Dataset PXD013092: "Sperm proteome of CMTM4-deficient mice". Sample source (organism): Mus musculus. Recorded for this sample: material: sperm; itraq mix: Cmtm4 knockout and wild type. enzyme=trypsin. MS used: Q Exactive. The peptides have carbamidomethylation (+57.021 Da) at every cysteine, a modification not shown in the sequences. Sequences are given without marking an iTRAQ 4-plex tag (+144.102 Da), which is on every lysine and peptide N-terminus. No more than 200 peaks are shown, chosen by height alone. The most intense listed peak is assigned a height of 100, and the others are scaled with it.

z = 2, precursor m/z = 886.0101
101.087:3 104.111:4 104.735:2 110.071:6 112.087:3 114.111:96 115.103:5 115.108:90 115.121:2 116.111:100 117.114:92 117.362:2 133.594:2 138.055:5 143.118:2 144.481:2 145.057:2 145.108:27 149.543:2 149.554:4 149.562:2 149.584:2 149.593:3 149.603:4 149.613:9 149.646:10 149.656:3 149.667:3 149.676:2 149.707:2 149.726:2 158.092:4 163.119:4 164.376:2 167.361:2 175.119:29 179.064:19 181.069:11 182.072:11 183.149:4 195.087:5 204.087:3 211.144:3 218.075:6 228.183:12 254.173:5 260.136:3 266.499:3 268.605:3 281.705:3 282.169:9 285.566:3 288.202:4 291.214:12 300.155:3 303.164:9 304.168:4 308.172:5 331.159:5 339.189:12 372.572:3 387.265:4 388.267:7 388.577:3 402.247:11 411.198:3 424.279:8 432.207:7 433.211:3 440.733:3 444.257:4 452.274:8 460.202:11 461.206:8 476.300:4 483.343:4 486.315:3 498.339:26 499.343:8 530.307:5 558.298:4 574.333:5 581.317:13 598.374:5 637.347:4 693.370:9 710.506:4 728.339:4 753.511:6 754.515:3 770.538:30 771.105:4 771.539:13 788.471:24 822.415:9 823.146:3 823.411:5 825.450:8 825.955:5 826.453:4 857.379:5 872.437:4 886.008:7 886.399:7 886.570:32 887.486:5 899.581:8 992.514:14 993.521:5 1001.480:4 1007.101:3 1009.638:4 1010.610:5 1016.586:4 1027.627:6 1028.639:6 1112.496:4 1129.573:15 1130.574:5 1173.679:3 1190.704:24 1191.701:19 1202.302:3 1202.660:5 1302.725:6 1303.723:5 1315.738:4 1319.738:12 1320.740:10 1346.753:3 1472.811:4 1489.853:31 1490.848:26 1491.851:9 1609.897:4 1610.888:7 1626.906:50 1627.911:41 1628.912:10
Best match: HGIEYQEKPLLR
Probability correct: 99%
Other candidates: none in contention
Share of listed intensity explained: 58%; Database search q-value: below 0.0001; Protein's organism: Mus musculus
Fragment annotation:
m/z 110.07: immonium H
m/z 112.09: immonium R-17
m/z 114.11: reporter ion
m/z 115.10: reporter ion
m/z 115.11: reporter ion
m/z 115.12: reporter ion
m/z 116.11: reporter ion
m/z 117.11: reporter ion
m/z 145.11: cleaved tag
m/z 158.09: y1-17
m/z 175.12: y1
m/z 254.17: a1
m/z 282.17: b1
m/z 288.20: y2
m/z 300.16: int. GIE
m/z 339.19: b2
m/z 424.28: a3
m/z 452.27: b3
m/z 483.34: int. KPL
m/z 498.34: y4
m/z 499.34: y4+i
m/z 530.31: int. QEK
m/z 581.32: b4
m/z 637.35: b8(2+)
m/z 693.37: int. YQEK
m/z 753.51: y5-17
m/z 754.52: y5-17+i
m/z 770.54: y5
m/z 771.54: y5+i
m/z 872.44: b6
m/z 886.01: p(2+)
m/z 899.58: y6
m/z 1001.48: b7
m/z 1009.64: y7-18
m/z 1010.61: y7-17
m/z 1027.63: y7
m/z 1028.64: y7+i
m/z 1173.68: y8-17
m/z 1190.70: y8
m/z 1191.70: y8+i
m/z 1302.73: y9-17
m/z 1303.72: y9-17+i
m/z 1319.74: y9
m/z 1320.74: y9+i
m/z 1472.81: y11-17
m/z 1489.85: y11
m/z 1490.85: y11+i
m/z 1491.85: y11+2i